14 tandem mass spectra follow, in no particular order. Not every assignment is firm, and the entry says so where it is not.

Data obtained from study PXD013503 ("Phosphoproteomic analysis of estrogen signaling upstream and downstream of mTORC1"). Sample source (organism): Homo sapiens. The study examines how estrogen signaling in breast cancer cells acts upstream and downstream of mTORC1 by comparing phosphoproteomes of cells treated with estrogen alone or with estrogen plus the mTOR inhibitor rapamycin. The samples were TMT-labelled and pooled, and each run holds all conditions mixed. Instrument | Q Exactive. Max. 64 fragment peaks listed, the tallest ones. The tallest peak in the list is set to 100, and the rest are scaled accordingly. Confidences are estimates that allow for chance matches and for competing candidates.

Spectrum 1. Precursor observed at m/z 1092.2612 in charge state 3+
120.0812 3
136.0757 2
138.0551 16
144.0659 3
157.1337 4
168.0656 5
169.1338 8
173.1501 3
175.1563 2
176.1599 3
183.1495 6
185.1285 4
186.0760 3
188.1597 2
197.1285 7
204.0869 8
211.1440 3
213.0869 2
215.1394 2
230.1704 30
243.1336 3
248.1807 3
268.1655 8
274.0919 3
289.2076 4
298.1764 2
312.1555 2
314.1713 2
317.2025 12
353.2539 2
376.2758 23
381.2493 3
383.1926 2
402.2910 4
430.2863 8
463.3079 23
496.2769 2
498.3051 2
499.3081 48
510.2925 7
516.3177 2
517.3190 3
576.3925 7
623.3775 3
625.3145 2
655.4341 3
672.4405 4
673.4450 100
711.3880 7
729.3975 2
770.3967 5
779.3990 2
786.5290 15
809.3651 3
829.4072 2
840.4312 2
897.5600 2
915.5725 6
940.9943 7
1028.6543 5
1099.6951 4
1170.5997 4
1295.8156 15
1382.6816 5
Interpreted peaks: none made
Match: no peptide assigned

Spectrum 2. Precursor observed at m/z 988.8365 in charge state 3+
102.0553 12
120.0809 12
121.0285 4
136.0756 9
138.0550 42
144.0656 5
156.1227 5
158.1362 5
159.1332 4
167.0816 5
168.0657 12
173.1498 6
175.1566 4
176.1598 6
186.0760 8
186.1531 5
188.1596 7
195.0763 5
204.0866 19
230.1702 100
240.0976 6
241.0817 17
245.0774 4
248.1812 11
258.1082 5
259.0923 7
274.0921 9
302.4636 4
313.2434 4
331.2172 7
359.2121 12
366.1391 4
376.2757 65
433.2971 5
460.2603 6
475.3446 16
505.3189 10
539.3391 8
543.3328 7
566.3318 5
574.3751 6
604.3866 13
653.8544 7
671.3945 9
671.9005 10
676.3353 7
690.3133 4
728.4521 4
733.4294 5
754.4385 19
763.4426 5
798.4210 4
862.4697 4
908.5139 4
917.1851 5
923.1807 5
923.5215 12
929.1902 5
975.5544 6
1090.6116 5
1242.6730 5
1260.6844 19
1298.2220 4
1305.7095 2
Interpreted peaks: none made
Match: unassigned

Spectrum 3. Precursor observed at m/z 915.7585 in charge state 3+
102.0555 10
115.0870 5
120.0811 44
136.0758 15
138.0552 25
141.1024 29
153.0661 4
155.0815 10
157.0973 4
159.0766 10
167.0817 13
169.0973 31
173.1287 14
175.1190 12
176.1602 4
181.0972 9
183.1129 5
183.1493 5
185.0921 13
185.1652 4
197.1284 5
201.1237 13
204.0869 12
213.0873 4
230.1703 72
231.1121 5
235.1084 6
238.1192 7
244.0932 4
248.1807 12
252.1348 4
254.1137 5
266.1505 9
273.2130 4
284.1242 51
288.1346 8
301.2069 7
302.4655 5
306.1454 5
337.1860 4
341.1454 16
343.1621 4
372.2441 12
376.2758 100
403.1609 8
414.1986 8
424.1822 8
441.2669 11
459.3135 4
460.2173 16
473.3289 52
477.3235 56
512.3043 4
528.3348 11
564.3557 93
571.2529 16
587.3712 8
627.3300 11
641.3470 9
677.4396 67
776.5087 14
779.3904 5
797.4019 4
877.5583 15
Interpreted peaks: 102.06 -> Imm-E; 120.08 -> Imm-F; 141.10 -> internal PA-28; 159.08 -> internal GT; 169.10 -> internal PA; 173.13 -> internal TV-28; 183.11 -> internal TV-18; 201.12 -> internal TV; 230.17 -> intact tag; 244.09 -> internal ADG; 273.21 -> a1; 284.12 -> internal PAD; 288.13 -> internal GFT-18; 301.21 -> b1; 306.15 -> internal GFT; 341.15 -> internal PADG; 372.24 -> b2; 376.28 -> y1; 441.27 -> b3-98; 459.31 -> y2-18; 477.32 -> y2; 512.30 -> b4-98; 564.36 -> y3; 627.33 -> b5-98; 677.44 -> y4; 776.51 -> y5; 877.56 -> y6
Match: (+229.16)-AAS(+79.97)ADS(+79.97)TTEGTPADGFTVLSTK(+229.16)
ID confidence: 40%
Alternatives: (+229.16)-AAS(+79.97)ADSTTEGT(+79.97)PADGFTVLSTK(+229.16) (20%); (+229.16)-AAS(+79.97)ADST(+79.97)TEGTPADGFTVLSTK(+229.16) (15%); (+229.16)-AASADS(+79.97)TTEGT(+79.97)PADGFTVLSTK(+229.16) (10%)

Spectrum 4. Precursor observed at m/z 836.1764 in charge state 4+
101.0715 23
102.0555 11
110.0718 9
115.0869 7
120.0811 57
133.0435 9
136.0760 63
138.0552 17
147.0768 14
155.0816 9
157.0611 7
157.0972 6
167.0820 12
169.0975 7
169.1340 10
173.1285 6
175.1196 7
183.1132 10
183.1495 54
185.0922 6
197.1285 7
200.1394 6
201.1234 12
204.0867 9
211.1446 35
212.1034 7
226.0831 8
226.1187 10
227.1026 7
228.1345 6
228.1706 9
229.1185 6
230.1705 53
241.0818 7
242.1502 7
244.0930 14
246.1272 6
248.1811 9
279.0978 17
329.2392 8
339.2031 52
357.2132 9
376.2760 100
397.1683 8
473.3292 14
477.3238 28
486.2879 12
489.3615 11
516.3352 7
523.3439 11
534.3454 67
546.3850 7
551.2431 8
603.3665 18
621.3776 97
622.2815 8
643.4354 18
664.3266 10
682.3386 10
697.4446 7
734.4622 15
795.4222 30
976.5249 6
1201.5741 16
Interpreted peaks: none made
Match: no confident match

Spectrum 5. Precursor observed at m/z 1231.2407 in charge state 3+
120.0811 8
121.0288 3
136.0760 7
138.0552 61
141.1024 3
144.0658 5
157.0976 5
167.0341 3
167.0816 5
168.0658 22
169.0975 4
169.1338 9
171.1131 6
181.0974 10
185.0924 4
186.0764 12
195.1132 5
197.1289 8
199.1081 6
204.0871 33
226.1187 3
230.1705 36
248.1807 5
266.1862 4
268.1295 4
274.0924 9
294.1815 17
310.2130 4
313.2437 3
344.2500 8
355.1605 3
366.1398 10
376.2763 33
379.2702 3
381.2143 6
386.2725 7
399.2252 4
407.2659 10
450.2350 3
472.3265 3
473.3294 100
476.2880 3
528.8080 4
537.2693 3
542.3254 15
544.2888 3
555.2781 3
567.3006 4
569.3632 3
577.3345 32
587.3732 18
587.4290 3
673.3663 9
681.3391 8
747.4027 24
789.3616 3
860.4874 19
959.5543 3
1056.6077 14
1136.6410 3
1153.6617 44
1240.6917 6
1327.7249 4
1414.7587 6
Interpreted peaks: none made
Match: unidentified

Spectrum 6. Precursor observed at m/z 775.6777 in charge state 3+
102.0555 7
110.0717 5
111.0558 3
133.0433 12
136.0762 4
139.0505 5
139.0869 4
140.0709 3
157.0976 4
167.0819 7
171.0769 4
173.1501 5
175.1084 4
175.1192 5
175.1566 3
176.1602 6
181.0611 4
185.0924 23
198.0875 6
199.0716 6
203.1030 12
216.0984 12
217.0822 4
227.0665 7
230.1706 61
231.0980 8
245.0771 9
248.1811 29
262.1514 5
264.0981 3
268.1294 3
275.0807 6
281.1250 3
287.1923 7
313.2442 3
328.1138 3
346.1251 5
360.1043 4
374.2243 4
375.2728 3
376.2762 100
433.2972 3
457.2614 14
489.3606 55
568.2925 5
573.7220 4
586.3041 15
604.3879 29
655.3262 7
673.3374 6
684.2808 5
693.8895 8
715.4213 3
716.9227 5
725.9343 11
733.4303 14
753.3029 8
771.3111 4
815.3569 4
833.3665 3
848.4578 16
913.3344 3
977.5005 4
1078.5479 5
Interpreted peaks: 102.06 -> Imm-E; 133.04 -> Imm-C(cam); 175.11 -> internal TT-28; 185.09 -> internal TT-18; 198.09 -> internal NT-18; 199.07 -> internal ES-18; 203.10 -> internal TT; 216.10 -> internal NT; 217.08 -> internal ES; 227.07 -> internal ED-18; 230.17 -> intact tag; 231.10 -> internal TE; 245.08 -> internal ED; 275.08 -> internal C(+57.02)N; 287.19 -> b1; 328.11 -> internal TED-18; 346.13 -> internal TED; 360.10 -> internal DED; 374.22 -> b2; 376.28 -> y1; 457.26 -> b3-98; 489.36 -> y2; 586.30 -> b4-98; 604.39 -> y3; 673.34 -> b5-98; 684.28 -> b4; 715.42 -> y4-18; 733.43 -> y4; 753.30 -> b5-18; 771.31 -> b5; 833.37 -> b6-98; 848.46 -> y5; 913.33 -> b6-18; 977.50 -> y6; 1078.55 -> y7
Match: (+229.16)-GST(+79.97)ESC(+57.02)NTTTEDEDLK(+229.16)
ID confidence: 85%
Alternatives: (+229.16)-GS(+79.97)TESC(+57.02)NTTTEDEDLK(+229.16) (10%)
Calculated monoisotopic mass: 2324.0133 Da
Explained intensity: 75%
Backbone bonds with an ion: 11 of 15

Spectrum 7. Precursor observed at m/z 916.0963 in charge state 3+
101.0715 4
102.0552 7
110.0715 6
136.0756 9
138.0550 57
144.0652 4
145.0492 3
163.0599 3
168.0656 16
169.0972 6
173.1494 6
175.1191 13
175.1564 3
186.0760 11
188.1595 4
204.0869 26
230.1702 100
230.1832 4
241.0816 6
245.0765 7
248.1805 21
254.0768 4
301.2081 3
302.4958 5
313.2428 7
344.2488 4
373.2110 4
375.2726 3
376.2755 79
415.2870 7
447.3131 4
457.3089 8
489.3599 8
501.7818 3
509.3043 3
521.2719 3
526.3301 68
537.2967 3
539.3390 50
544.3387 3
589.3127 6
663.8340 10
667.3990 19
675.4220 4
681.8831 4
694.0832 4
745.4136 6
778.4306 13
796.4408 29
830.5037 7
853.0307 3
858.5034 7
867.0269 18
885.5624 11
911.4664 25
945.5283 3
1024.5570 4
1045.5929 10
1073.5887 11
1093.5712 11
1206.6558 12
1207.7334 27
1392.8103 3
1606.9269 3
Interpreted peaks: 101.07 -> Imm-Q; 102.06 -> Imm-E; 136.08 -> Imm-Y; 230.17 -> intact tag; 245.08 -> internal DE; 373.21 -> b5^2; 376.28 -> y1; 501.78 -> b8^2; 526.33 -> b3-18; 537.30 -> b9^2; 539.34 -> y2; 544.34 -> b3; 667.40 -> y3; 745.41 -> b5; 778.43 -> y4-18; 796.44 -> y4; 830.50 -> a6; 858.50 -> b6; 911.47 -> y5; 945.53 -> b7; 1024.56 -> y6; 1045.59 -> a9; 1073.59 -> b9; 1093.57 -> y7-98; 1206.66 -> y8-98
Match: (+229.16)-RTGSNISGASS(+79.97)DIS(+79.97)LDEQYK(+229.16)
ID confidence: 55%
Alternatives: (+229.16)-RTGSNISGAS(+79.97)SDIS(+79.97)LDEQYK(+229.16) (40%)

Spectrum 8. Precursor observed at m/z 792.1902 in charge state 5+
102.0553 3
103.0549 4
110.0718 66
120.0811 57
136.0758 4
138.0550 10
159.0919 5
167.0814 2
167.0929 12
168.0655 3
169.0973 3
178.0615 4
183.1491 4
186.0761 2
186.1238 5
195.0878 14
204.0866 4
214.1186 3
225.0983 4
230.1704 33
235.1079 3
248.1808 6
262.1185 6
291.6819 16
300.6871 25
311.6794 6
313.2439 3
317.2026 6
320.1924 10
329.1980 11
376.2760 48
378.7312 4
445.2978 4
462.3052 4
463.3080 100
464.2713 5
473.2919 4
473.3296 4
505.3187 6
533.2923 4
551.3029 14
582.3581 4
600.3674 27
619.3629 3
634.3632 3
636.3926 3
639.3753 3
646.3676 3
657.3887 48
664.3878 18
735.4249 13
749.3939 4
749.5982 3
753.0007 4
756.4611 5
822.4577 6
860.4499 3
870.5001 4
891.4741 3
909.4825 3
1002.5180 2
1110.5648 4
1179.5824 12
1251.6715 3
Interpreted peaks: none made
Match: none found

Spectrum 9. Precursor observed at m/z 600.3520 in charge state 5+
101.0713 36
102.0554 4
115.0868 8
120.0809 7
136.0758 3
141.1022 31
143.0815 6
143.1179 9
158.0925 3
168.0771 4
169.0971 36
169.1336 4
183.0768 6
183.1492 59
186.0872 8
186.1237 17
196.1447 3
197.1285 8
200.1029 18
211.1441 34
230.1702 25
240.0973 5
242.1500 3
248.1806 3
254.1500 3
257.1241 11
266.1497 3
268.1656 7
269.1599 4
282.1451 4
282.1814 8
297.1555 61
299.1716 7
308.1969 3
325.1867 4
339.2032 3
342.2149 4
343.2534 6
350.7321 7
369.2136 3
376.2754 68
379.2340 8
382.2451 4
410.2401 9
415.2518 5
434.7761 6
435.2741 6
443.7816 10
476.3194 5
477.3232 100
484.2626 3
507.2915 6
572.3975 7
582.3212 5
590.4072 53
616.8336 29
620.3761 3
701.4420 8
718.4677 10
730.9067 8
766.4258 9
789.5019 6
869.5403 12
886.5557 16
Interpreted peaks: none made
Match: unknown

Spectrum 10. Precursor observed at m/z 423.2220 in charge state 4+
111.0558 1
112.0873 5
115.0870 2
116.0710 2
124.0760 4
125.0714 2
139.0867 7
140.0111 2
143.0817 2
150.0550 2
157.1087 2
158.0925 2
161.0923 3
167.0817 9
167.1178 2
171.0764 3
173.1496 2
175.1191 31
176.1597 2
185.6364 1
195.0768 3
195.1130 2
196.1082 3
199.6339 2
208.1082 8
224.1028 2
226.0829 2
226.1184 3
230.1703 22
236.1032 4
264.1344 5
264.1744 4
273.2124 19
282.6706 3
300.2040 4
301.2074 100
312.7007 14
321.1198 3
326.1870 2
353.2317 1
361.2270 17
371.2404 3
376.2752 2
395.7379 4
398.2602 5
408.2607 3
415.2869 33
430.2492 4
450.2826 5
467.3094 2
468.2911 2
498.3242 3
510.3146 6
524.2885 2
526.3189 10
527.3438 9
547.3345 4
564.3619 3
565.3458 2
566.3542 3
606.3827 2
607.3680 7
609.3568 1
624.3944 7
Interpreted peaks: none made
Match: unknown

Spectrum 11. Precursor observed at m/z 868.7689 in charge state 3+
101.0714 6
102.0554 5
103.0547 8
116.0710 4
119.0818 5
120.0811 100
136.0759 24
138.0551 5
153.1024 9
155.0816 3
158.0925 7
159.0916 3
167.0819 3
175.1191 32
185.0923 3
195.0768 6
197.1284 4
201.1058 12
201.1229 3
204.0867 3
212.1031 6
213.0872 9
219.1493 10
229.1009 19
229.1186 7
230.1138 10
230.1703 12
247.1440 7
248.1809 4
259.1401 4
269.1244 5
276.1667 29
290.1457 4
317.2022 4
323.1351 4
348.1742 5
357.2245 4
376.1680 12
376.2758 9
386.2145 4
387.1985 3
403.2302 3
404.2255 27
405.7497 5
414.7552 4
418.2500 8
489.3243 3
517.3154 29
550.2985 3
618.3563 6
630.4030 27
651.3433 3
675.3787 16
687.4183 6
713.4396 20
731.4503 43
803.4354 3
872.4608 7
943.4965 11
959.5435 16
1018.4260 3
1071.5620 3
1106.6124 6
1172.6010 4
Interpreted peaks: 101.07 -> Imm-Q; 102.06 -> Imm-E; 120.08 -> Imm-F; 158.09 -> y1-17; 175.12 -> y1; 201.11 -> internal PM-28; 201.12 -> internal TV; 212.10 -> internal TQ-18; 219.15 -> internal FV-28; 229.10 -> internal PM; 229.12 -> internal VE; 230.11 -> internal TQ; 230.17 -> intact tag; 247.14 -> internal FV; 259.14 -> y2-17; 276.17 -> y2; 317.20 -> b1; 376.17 -> internal PMF; 386.21 -> y3-18; 387.20 -> y3-17; 404.23 -> y3; 418.25 -> b2; 489.32 -> a3; 517.32 -> b3; 618.36 -> y5; 630.40 -> b4; 675.38 -> y6; 713.44 -> b5-18; 731.45 -> b5; 803.44 -> y7; 872.46 -> y8-98; 943.50 -> y9-98; 959.54 -> b7; 1071.56 -> y10-98; 1106.61 -> b8; 1172.60 -> y11-98
Match: (+229.16)-STVLTPMFVETQAS(+79.97)QGTLQTR
ID confidence: 99%
Calculated monoisotopic mass: 2603.2869 Da
Explained intensity: 78%
Backbone bonds with an ion: 13 of 20

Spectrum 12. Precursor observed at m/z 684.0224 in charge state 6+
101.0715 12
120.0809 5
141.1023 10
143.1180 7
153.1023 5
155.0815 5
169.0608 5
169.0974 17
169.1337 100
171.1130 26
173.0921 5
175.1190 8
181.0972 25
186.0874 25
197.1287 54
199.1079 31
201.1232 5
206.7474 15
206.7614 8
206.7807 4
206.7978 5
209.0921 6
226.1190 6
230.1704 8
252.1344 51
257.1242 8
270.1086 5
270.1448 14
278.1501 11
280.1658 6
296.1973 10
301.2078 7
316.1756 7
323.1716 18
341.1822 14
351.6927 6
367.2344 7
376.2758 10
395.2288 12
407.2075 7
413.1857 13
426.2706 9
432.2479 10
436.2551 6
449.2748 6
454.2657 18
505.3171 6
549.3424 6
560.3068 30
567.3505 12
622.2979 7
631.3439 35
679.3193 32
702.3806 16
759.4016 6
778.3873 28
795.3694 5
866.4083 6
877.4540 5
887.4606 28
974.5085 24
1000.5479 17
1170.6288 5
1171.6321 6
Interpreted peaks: none made
Match: no confident match

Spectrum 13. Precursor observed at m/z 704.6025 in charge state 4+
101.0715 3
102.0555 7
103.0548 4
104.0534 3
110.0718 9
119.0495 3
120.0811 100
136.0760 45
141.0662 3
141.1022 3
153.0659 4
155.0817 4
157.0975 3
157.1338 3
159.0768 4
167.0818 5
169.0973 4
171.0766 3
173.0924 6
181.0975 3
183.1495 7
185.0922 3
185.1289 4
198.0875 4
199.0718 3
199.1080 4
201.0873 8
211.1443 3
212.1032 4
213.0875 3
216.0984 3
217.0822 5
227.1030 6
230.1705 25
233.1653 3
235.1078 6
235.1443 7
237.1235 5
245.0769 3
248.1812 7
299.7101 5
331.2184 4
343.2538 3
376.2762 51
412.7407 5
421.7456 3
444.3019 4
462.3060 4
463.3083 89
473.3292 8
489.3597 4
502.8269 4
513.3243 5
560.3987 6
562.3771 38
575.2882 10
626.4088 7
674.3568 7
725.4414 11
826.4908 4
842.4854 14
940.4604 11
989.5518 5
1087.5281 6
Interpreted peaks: none made
Match: unknown

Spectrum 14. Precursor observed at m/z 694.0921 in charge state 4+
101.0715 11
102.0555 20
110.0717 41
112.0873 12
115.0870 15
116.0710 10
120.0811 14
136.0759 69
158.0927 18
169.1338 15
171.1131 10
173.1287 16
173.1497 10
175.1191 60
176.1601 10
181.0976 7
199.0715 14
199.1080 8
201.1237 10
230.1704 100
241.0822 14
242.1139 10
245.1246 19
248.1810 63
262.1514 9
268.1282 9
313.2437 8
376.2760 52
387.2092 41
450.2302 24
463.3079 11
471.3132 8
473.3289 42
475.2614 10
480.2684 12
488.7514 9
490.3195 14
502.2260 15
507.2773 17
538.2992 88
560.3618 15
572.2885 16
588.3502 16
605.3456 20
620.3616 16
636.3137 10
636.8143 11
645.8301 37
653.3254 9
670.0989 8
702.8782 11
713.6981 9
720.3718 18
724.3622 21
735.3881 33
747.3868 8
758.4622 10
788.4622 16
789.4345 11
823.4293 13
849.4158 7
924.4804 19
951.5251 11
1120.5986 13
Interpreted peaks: 101.07 -> Imm-Q; 112.09 -> Imm-R-17; 136.08 -> Imm-Y; 158.09 -> y1-17; 175.12 -> y1; 230.17 -> intact tag; 245.12 -> y2-17; 262.15 -> y2; 387.21 -> b5^2; 450.23 -> b7-98^2; 538.30 -> y4; 653.33 -> y5; 702.88 -> y12^2; 724.36 -> y6; 823.43 -> y7; 924.48 -> y8; 1120.60 -> y10
Match: (+229.16)-GNRTDGS(+79.97)ISGDRQPVTVADYISR
ID confidence: 75%
Alternatives: (+229.16)-GNRT(+79.97)DGSISGDRQPVTVADYISR (15%); (+229.16)-GNRTDGSIS(+79.97)GDRQPVTVADYISR (5%)